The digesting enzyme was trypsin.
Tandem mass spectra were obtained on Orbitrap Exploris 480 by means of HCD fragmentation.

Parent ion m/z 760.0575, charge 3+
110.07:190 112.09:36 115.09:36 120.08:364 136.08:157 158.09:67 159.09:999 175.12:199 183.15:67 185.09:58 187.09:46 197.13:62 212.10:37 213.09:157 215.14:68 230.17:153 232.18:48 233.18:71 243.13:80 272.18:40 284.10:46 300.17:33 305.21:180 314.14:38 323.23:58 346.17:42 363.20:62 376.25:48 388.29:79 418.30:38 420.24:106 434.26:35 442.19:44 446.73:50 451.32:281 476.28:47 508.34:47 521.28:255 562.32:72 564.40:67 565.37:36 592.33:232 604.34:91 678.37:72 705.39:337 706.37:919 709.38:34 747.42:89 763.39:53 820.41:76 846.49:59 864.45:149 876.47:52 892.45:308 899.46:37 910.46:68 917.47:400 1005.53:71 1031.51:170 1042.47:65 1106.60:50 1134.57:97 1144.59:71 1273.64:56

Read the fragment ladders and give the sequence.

The neutral mass of the precursor (m/z 760.0575, 3+) is 2277.151 Da.

y ladder, starting at 19.018 for water plus a proton, read from the C-terminus:
y1 175.12: +156.10 = R
y3 363.20: +188.08 = tentatively G + M, or S + T, order unknown
y4 476.28: +113.08 = L/I
y? 604.34: +128.06 = tentatively Q, or A + G, order unknown
y? 705.39: +101.05 = T
y? 820.41: +115.02 = D
y? 917.47: +97.06 = P
y? 1031.51: +114.04 = N
y? 1144.59: +113.08 = L/I
y? 1273.64: +129.05 = E
MH+ exceeds the last y ion by 1004.52, corresponding to a gap that this step does not resolve

b-ion ladder, read starting at the N-terminus, from a single proton (1.007):
b1 420.24: +419.23 = D with the terminal +304.21
b2 521.28: +101.04 = T
b3 592.33: +71.05 = A
b4 706.37: +114.04 = N
b5 892.45: +186.08 = W
b6 1005.53: +113.08 = L/I
b7 1134.57: +129.04 = E

These steps get as far as [TMTpro]-DTANWLELNPDT<128.06>L<188.08>R, leaving the gaps open. I and L are not distinguished.

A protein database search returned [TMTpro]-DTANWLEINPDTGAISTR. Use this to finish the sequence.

Gap 128.06 -> GA (128.059)
Gap 188.08 -> ST (188.080)
Total: 2277.156 Da calculated, 2277.151 Da from the precursor.

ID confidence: confident, 99%
Peak annotations: Imm-W at 159.09, b4 at 706.37, y9 at 917.47, y7 at 705.39, b5 at 892.45, b2 at 521.28, b3 at 592.33, y1 at 175.12, intact tag at 305.21, y10 at 1031.51, internal PD at 213.09, a5 at 864.45, b1 at 420.24, b7 at 1134.57, y6 at 604.34, internal LE at 243.13, y8 at 820.41, a4 at 678.37, y11 at 1144.59, b6 at 1005.53, internal LE-CO at 215.14, y1-NH3 at 158.09, y3 at 363.20, internal PD-CO at 185.09, y12 at 1273.64, y4 at 476.28, internal PDTGA at 442.19, y3-NH3 at 346.17, internal WL-CO at 272.18, internal PDT at 314.14, y9-H2O at 899.46, internal NP at 212.10, Imm-R-NH3 at 112.09, internal WL at 300.17